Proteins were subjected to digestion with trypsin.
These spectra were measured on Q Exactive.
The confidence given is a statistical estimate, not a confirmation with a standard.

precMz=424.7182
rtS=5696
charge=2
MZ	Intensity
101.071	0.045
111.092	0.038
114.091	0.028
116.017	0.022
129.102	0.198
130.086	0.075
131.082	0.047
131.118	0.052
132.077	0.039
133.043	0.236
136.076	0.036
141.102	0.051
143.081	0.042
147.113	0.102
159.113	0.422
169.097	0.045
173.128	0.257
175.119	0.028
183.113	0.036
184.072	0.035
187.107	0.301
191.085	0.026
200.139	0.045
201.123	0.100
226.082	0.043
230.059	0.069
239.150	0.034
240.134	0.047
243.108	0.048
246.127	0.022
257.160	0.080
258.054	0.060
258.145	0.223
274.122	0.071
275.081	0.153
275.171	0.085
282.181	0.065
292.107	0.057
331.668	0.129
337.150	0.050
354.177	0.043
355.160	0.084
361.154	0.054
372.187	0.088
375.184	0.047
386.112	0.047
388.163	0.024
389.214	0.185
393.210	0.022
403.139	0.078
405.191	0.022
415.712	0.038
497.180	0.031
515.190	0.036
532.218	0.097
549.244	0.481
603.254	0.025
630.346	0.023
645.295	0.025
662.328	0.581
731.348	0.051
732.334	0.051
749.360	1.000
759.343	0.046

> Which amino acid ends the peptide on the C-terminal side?
K, that is, lysine.

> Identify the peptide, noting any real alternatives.
VSLC[Carbamidomethyl]NQK
Reliability: 99%

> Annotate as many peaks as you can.
y1: 147.113
y2: 275.171
y3: 389.214
y4: 549.244
y5: 662.328
y5++: 331.668
y6: 749.360
y6++: 375.184
b2: 187.107
y1-H2O: 129.102
y1-NH3: 130.086
y2-H2O: 257.160
y2-NH3: 258.145
y3-NH3: 372.187
y4-NH3: 532.218
y5-NH3: 645.295
y6-H2O: 731.348
y6-NH3: 732.334
b2-H2O: 169.097
b3-H2O: 282.181
a2: 159.113
precursor-H2O++: 415.712
internal-SL-CO: 173.128
internal-SL-H2O: 183.113
internal-SL: 201.123
internal-NQ: 243.108
internal-LC[Carbamidomethyl]-CO: 246.127
internal-LC[Carbamidomethyl]: 274.122
internal-C[Carbamidomethyl]N: 275.081
internal-SLC[Carbamidomethyl]: 361.154
internal-LC[Carbamidomethyl]N: 388.163
internal-C[Carbamidomethyl]NQ: 403.139
Imm-Q: 101.071
Imm-C(cam): 133.043

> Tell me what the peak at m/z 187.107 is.
The signal at m/z 187.107 is annotated b2: the first 2 residues (VS), charge 1+.

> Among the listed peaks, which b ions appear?
b2.

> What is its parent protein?
Bm340 (Bm340, A0A0K0JA37), residues 26 to 32.